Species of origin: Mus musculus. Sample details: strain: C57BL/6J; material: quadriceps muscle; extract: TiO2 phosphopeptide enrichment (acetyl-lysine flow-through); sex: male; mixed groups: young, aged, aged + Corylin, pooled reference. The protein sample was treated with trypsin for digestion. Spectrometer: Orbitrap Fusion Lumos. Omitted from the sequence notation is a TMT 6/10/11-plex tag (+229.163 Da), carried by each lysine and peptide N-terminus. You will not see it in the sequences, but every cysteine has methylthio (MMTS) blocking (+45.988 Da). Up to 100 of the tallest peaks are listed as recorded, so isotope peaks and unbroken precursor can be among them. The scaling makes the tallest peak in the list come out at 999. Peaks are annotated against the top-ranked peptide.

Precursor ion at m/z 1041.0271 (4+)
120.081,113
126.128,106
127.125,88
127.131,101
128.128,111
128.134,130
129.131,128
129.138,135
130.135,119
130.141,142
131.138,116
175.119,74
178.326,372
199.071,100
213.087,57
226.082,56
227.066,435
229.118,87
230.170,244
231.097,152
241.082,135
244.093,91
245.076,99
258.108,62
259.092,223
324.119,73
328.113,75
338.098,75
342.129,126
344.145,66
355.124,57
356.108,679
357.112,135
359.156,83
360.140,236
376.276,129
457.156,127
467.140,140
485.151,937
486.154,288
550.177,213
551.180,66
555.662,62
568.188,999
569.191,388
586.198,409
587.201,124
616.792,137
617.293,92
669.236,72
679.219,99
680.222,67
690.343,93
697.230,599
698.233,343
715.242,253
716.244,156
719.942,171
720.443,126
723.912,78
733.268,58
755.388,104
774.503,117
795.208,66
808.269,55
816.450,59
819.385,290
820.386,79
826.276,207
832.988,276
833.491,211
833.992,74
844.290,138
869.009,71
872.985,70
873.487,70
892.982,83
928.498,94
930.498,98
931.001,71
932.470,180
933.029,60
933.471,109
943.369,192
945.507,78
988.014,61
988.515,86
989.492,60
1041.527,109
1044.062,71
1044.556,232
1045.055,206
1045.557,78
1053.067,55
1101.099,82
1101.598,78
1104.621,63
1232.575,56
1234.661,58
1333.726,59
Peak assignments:
tag reporter	126.128
tag reporter	127.125
tag reporter	127.131
tag reporter	128.128
tag reporter	128.134
tag reporter	129.131
tag reporter	129.138
tag reporter	130.135
tag reporter	130.141
tag reporter	131.138
y1	175.119
whole tag	230.170
b4	690.343
b5-CH4SO	755.388
y4	774.503
y12++	816.450
b5	819.385
b5 13C	820.386
y13++	872.985
y13++ 13C	873.487
y14++	930.498
y14++ 13C	931.001
b6	932.470
b6 13C	933.471
y15++	988.014
y15++ 13C	988.515
b7	989.492
y16++	1044.556
y16++ 13C	1045.055
y16++ 13C2	1045.557
y17++	1101.099
y17++ 13C	1101.598
y7	1104.621
b9	1232.575
Proposed peptide: QM[Oxidation]GQEIGNELDEQNEIIDDLAN[Deamidated]LVENTDEKLR - strong, 85%
Calculated monoisotopic mass: 4160.0473 Da
Mass error: +7.7 ppm
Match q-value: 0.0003
Measured neutral mass: 4160.079 Da